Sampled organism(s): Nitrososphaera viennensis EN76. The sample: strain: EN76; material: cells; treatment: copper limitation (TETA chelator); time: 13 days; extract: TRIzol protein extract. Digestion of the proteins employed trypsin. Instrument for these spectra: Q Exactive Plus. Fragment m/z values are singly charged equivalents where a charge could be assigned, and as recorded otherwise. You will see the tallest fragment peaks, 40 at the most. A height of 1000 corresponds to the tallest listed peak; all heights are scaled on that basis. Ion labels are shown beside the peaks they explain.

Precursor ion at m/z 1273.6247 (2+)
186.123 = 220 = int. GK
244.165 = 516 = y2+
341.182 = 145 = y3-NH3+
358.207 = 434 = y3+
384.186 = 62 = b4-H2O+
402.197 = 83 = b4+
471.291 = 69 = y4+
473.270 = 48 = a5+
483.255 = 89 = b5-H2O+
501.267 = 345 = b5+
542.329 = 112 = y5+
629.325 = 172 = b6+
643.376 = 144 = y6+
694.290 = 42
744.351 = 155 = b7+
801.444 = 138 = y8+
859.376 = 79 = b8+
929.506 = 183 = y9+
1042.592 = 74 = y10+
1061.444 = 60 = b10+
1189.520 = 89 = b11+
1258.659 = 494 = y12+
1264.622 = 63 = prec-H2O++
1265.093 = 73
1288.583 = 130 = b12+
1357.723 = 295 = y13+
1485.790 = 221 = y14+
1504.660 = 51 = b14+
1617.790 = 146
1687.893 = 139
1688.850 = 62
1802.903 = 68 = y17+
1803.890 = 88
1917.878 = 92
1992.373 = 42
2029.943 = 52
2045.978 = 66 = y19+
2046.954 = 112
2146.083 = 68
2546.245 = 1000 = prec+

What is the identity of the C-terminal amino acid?
K, that is, lysine.

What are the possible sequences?
DTGKVQDDAMQVSEIQSATALNPK
Estimated probability: 0.99